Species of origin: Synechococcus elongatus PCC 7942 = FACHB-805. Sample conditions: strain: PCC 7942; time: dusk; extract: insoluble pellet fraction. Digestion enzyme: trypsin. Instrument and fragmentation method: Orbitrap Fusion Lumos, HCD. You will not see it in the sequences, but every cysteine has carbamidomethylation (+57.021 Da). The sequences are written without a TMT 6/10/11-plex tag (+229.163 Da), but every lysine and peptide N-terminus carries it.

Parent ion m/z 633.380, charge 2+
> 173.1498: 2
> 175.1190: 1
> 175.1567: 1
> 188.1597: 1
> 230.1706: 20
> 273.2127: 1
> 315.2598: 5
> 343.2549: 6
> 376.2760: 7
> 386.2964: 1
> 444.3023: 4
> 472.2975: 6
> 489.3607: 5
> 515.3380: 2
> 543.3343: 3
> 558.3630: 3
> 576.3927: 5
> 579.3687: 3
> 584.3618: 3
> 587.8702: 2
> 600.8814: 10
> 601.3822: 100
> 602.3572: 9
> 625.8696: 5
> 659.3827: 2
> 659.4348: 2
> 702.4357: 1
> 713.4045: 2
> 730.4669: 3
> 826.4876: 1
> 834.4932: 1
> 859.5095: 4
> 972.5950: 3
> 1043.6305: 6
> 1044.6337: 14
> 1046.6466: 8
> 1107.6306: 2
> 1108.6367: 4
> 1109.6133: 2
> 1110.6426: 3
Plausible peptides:
#1 LEAM[+15.9949]SIK (0.99)
Modifications: oxidation on M4 | Elemental formula: C50[13C]8H102N10[15N]2O16S | Monoisotopic mass: 1264.7467 Da | Share of listed intensity explained: 66% | Organism: Synechococcus elongatus | Residues the ladder does not order: none
Peak labels:
> 173.1498: 2 ?
> 175.1190: 1 ?
> 175.1567: 1 ?
> 188.1597: 1 ?
> 230.1706: 20 intact tag
> 273.2127: 1 ?
> 315.2598: 5 a1+
> 343.2549: 6 b1+
> 376.2760: 7 y1+
> 386.2964: 1 ?
> 444.3023: 4 a2+
> 472.2975: 6 b2+
> 489.3607: 5 y2+
> 515.3380: 2 a3+
> 543.3343: 3 b3+
> 558.3630: 3 ?
> 576.3927: 5 y3+
> 579.3687: 3 ?
> 584.3618: 3 ?
> 587.8702: 2 ?
> 600.8814: 10 ?
> 601.3822: 100 prec-CH4SO++
> 602.3572: 9 ?
> 625.8696: 5 ?
> 659.3827: 2 ?
> 659.4348: 2 y4-CH4SO+
> 702.4357: 1 ?
> 713.4045: 2 b5-CH4SO+
> 730.4669: 3 y5-CH4SO+
> 826.4876: 1 b6-CH4SO+
> 834.4932: 1 ?
> 859.5095: 4 y6-CH4SO+
> 972.5950: 3 ?
> 1043.6305: 6 ?
> 1044.6337: 14 ?
> 1046.6466: 8 ?
> 1107.6306: 2 ?
> 1108.6367: 4 ?
> 1109.6133: 2 ?
> 1110.6426: 3 ?